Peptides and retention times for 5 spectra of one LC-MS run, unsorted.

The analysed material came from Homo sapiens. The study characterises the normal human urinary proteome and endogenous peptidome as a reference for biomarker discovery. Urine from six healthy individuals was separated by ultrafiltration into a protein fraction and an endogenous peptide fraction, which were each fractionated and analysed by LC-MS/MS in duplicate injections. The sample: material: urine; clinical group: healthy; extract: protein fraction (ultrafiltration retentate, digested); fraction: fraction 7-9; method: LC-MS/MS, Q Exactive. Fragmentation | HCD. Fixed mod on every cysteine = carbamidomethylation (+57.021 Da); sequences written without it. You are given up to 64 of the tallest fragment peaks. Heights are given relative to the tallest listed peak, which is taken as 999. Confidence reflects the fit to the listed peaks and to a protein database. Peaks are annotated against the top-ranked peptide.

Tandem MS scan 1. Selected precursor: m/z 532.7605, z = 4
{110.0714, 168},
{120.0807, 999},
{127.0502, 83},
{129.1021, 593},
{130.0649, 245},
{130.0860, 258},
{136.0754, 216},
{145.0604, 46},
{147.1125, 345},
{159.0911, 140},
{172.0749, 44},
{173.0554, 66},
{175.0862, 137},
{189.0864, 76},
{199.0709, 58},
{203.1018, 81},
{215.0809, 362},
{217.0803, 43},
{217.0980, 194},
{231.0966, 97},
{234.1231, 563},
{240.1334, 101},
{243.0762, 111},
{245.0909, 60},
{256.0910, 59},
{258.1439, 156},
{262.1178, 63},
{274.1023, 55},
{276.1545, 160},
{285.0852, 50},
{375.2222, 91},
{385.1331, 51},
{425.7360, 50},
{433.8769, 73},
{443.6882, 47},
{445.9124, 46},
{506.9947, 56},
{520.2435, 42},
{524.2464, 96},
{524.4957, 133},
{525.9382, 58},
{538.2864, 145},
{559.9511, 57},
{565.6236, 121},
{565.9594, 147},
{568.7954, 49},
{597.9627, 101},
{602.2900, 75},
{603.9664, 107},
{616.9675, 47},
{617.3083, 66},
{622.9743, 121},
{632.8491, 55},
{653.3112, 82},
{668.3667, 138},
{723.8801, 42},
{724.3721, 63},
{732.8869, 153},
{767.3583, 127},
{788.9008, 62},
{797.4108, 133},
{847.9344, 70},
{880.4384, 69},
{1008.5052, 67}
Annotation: y1 +K 147.1125, y2 +E 276.1545, y3 +V 375.2222, y4 +Y 538.2864, y5 +D 653.3112, y6 +N 767.3583, y7 +I 880.4384, y8 +Q 1008.5052, y9(2+) +K 568.7954, y10(2+) +K 632.8491, y11(2+) +A 668.3667, y11(3+) 445.9124, y12(2+) +E 732.8869, y13(2+) +E 797.4108, y14(2+) +T 847.9344, y14(3+) 565.6236, y15(3+) +D 603.9664, y16(3+) +G 622.9743, b2 +NF 262.1178, y1-H2O 129.1021, y1-NH3 130.0860, y2-H2O 258.1439, y12-H2O(2+) 723.8801, y12-NH3(2+) 724.3721, y13-NH3(2+) 788.9008, b2-NH3 245.0909, a2 234.1231, internal GD-CO 145.0604, internal GD 173.0554, internal DT-CO 189.0864, internal DT-H2O 199.0709, internal TE-CO 203.1018, internal DT 217.0803, internal TE 231.0966, internal GDT-H2O 256.0910, internal GDT 274.1023, imm(F) 120.0807, imm(Y) 136.0754, y14(3+) iso1 565.9594
Ranking:
1. NFGDTEEAKKQINDYVEK (secure, 99%)
Eluted at 25.8 min

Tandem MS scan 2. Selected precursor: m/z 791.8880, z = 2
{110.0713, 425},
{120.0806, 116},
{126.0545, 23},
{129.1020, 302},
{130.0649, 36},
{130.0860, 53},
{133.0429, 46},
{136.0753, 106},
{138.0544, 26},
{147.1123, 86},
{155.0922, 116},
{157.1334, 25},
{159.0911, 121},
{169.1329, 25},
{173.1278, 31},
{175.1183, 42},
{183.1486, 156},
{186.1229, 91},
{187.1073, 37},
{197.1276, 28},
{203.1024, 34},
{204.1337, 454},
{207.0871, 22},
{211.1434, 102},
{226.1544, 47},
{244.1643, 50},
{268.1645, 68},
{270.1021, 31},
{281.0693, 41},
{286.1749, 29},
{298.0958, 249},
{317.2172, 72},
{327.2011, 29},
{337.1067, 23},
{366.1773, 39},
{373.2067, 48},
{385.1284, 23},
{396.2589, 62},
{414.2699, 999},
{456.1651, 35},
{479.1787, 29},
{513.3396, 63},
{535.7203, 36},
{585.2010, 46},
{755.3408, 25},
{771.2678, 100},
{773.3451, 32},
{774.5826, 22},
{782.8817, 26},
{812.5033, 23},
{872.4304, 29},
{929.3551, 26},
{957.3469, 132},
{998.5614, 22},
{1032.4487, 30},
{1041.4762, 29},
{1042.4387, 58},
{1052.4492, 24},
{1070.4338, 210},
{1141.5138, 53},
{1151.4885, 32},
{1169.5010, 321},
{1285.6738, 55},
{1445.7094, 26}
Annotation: y1 +K 147.1123, y2 +G 204.1337, y3 +I 317.2172, y4 +P 414.2699, y5 +V 513.3396, y7 +WL 812.5033, y9 +GE 998.5614, y12 +SAE 1285.6738, y13 +C 1445.7094, b2 +HC 298.0958, b3 +S 385.1284, b4 +A 456.1651, b5 +E 585.2010, b7 +GE 771.2678, b8 +W 957.3469, b8(2+) 479.1787, b9 +L 1070.4338, b9(2+) 535.7203, b10 +V 1169.5010, y1-H2O 129.1020, y1-NH3 130.0860, y2-H2O 186.1229, y2-NH3 187.1073, y4-H2O 396.2589, b10-H2O 1151.4885, a2 270.1021, a8 929.3551, a9 1042.4387, a10 1141.5138, prec-H2O(2+) 782.8817, internal VP-CO 169.1329, internal PI-CO 183.1486, internal VP 197.1276, internal PI 211.1434, internal PIG 268.1645, imm(H) 110.0713, imm(C(cam)) 133.0429, imm(W) 159.0911
Ranking:
1. HCSAEGEWLVPIGK (secure, 99%)
Eluted at 34.2 min

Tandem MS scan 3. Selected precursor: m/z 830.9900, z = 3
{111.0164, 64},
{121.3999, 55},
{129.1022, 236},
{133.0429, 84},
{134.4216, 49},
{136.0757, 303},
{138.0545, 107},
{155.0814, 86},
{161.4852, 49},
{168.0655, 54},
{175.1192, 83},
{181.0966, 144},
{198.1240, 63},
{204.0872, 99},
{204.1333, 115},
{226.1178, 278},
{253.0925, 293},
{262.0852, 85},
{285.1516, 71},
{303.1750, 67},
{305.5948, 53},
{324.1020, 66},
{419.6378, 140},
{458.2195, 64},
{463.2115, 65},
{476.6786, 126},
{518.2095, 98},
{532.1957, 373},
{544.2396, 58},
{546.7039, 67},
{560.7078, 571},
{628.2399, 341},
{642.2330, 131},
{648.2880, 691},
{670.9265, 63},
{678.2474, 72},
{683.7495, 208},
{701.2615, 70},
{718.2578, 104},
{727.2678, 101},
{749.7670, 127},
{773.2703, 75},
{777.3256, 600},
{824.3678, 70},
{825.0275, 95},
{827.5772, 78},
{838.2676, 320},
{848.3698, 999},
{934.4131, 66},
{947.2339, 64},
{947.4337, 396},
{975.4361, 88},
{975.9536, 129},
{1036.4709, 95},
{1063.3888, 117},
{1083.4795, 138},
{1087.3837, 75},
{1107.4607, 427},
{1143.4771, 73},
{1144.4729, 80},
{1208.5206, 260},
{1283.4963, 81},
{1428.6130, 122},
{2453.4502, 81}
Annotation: y1 +R 175.1192, y2 +Q 303.1750, y3 +C 463.2115, y5 +GQ 648.2880, y6 +E 777.3256, y7 +A 848.3698, y8 +V 947.4337, y9 +C 1107.4607, y10 +T 1208.5206, y12 +GY 1428.6130, b2 +DH 253.0925, b4 +QH 518.2095, b5 +C 678.2474, b6 +C 838.2676, b6(2+) 419.6378, b8 +PQ 1063.3888, b8(2+) 532.1957, b9(2+) +G 560.7078, b10(2+) +Y 642.2330, b11-H2O(2+) 683.7495, internal PQ-CO 198.1240, internal PQ 226.1178, internal TC 262.0852, imm(C(cam)) 133.0429, imm(Y) 136.0757
Ranking:
1. DHQHCCPQGYTCVAEGQCQR (probable, 90%)
Eluted at 17.5 min

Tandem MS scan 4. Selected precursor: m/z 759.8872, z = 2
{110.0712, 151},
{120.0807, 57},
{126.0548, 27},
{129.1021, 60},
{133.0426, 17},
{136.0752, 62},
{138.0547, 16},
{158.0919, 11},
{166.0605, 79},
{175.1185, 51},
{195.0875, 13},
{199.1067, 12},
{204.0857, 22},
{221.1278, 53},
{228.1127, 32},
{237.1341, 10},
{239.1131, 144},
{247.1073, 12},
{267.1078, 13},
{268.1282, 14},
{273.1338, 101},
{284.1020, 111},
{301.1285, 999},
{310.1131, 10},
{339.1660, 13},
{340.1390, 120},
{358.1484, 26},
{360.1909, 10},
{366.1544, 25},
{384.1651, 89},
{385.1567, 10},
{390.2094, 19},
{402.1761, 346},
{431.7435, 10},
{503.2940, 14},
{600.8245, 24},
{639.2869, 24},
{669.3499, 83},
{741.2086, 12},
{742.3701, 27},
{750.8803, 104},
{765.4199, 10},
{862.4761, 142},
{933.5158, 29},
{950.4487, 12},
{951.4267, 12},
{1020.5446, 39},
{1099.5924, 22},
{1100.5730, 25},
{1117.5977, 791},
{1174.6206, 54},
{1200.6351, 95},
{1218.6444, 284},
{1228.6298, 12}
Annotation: y1 +R 175.1185, y3 +SQ 390.2094, y4 +L 503.2940, y6 +YV 765.4199, y7 +P 862.4761, y7(2+) 431.7435, y8 +A 933.5158, y9 +S 1020.5446, y10 +P 1117.5977, y11 +T 1218.6444, b2 +YH 301.1285, b3 +T 402.1761, y1-NH3 158.0919, y10-H2O 1099.5924, y10-NH3 1100.5730, y11-H2O 1200.6351, y11-H2O(2+) 600.8245, y12-H2O(2+) 669.3499, b3-H2O 384.1651, b6-H2O 639.2869, a2 273.1338, prec-H2O(2+) 750.8803, internal TP 199.1067, internal HT 239.1131, internal PYV 360.1909, imm(H) 110.0712, imm(Y) 136.0752
Ranking:
1. YHTPSAPYVLSQR (secure, 99%)
Eluted at 26.4 min

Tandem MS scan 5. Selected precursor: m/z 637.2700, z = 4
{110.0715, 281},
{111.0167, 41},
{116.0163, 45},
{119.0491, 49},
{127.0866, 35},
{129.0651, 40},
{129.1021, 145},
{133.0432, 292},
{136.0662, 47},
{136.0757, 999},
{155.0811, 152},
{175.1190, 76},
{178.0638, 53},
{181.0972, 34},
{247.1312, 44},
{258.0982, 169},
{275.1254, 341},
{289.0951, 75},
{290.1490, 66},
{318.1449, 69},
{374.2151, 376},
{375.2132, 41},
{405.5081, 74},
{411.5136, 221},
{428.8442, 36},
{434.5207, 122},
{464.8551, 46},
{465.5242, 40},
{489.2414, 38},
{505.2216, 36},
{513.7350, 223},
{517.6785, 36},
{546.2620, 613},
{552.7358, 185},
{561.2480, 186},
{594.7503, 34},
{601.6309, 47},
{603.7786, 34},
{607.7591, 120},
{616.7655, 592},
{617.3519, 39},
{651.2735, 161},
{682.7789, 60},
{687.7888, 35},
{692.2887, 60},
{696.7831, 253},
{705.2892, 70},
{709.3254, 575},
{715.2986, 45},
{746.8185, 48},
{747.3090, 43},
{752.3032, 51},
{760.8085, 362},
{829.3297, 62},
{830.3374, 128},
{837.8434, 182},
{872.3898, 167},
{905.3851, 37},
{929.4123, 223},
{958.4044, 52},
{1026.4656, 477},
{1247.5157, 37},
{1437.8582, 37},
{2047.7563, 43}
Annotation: y1 +R 175.1190, y3 +AQ 374.2151, y4 +D 489.2414, y5 +G 546.2620, y6 +Y 709.3254, y7 +Y 872.3898, y8 +G 929.4123, y9 +P 1026.4656, y9(2+) 513.7350, b2 +HH 275.1254, b9(2+) 552.7358, b10(2+) +Q 616.7655, b10(3+) 411.5136, b11(2+) +C 696.7831, b11(3+) 464.8551, b12(2+) +Q 760.8085, b14(2+) +PG 837.8434, b10-H2O(2+) 607.7591, b12-NH3(2+) 752.3032, b14-NH3(2+) 829.3297, a2 247.1312, internal GP-CO 127.0866, internal GP 155.0811, internal QC 289.0951, internal PGY 318.1449, imm(H) 110.0715, imm(C(cam)) 133.0432, imm(Y) 136.0757
Ranking:
1. HHTEGPRCEQCQPGYYGDAQR (secure, 99%)
Eluted at 14.9 min